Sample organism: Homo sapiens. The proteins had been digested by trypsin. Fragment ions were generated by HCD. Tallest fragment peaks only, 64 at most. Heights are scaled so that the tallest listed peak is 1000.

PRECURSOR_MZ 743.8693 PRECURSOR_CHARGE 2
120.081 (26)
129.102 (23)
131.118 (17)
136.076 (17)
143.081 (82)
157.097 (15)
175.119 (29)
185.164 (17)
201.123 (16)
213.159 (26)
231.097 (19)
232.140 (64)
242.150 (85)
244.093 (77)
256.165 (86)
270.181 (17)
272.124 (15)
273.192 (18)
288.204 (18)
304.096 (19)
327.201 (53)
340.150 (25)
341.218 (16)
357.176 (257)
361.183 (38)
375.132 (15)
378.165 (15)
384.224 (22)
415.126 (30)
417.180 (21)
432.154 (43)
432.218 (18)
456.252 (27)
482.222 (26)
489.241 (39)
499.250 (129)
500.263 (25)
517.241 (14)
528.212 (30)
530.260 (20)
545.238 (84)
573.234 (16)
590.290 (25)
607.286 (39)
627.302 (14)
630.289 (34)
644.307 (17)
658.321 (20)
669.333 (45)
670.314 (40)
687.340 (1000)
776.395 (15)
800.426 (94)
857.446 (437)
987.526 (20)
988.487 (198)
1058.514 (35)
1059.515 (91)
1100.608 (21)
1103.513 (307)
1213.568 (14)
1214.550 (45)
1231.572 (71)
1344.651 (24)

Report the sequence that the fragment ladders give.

Taking the precursor at m/z 743.8693 with its charge of 2+, we get a neutral mass of 1485.724 Da.

The y ions, taken from the C-terminus, build up from water plus a proton (19.018):
y1 175.119: +156.101 = R
y2 232.140: +57.021 = G
y3 361.183: +129.043 = E
y4 432.218: +71.035 = A
y5 489.241: +57.023 = G
y6 590.290: +101.049 = T
y7 687.340: +97.050 = P
y8 800.426: +113.086 = L/I
y9 857.446: +57.020 = G
y10 988.487: +131.041 = M
y11 1103.513: +115.026 = D
y12 1231.572: +128.059 = Q
y13 1344.651: +113.079 = L/I
Subtract the last y ion from the whole peptide (MH+): 142.08 = tentatively A + A

We read the b series from the N-terminus, starting from a proton (1.007):
b? 143.081: +142.074 = tentatively A + A
b? 256.165: +113.084 = L/I
b? 384.224: +128.059 = Q
b? 499.250: +115.026 = D
b? 630.289: +131.039 = M

The steps fix <142.074>LQDMGLPTGAEGR, where a mass stands for residues that they leave open. Read L as L or I.

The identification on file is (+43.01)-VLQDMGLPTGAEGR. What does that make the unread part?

- (+43.01)-V: calculated 142.074, observed 142.074
The peptide's calculated mass is 1485.725 Da.

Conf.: very strong
Fragment annotation: 143.081 [b1], 175.119 [y1], 232.140 [y2], 242.150 [int. LQ], 244.093 [int. QD], 256.165 [b2], 304.096 [int. DMG], 357.176 [int. LQD], 361.183 [y3], 375.132 [int. QDM], 384.224 [b3], 417.180 [int. DMGL], 432.154 [int. QDMG], 432.218 [y4], 482.222 [b4-NH3], 489.241 [y5], 499.250 [b4], 590.290 [y6], 607.286 [y12-H2O++], 630.289 [b5], 669.333 [y7-H2O], 670.314 [y7-NH3], 687.340 [y7], 800.426 [y8], 857.446 [y9], 988.487 [y10], 1103.513 [y11], 1213.568 [y12-H2O], 1214.550 [y12-NH3], 1231.572 [y12], 1344.651 [y13]